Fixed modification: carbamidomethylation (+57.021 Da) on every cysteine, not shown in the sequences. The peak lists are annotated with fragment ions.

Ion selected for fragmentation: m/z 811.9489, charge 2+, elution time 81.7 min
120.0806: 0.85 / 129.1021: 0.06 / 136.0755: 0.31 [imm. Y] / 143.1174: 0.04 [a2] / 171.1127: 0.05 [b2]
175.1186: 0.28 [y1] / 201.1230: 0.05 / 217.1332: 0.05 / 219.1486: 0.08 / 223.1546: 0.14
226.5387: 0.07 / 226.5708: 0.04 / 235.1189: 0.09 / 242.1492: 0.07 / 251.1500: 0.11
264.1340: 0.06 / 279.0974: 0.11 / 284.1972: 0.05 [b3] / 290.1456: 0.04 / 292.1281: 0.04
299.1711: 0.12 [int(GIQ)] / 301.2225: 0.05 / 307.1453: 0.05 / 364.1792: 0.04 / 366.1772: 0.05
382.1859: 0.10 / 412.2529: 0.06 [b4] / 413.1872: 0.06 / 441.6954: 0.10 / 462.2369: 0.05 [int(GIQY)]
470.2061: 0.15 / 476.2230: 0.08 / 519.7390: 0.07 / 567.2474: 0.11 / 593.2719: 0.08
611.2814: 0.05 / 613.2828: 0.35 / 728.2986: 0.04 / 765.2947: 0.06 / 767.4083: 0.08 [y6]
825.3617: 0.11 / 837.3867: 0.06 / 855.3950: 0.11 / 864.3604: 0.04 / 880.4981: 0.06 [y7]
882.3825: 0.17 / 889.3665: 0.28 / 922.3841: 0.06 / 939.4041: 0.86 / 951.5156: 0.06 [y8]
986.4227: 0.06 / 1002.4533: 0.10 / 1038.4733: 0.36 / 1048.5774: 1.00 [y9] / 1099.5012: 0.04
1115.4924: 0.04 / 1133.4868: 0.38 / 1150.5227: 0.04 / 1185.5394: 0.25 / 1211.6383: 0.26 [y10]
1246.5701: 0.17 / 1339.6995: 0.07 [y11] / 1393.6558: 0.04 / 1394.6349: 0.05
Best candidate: LGIQYPALTTNYLR
Probability correct: 99%
Could also be: none close
Molecular formula: C75H119N19O21 | Error: +0.3 ppm | Bond coverage: 8 of 13 | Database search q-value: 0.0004 | Protein's organism: Fervidobacterium pennivorans | Residues the ladder does not order: L1-G2, T9-L13
Probable second peptide in the scan: FPHIDSGTYDIFVGGPDHWDR/3 at m/z 811.04, with 290.1456 (y2), 382.1859 (b3), 476.2230 (y3), 613.2828 (y4), 825.3617 (y6), 855.3950 (b8), 882.3825 (y7), 939.4041 (y8), 1038.4733 (y9), 1133.4868 (b10), 1185.5394 (y10), 1246.5701 (b11)

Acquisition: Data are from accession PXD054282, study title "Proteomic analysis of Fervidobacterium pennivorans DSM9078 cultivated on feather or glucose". In terms of species, the sample is from Fervidobacterium pennivorans DSM 9078. Sample conditions: strain: DSM 9078; genome: CP003260. The digesting enzyme was trypsin. The spectra were recorded on Orbitrap Exploris 480.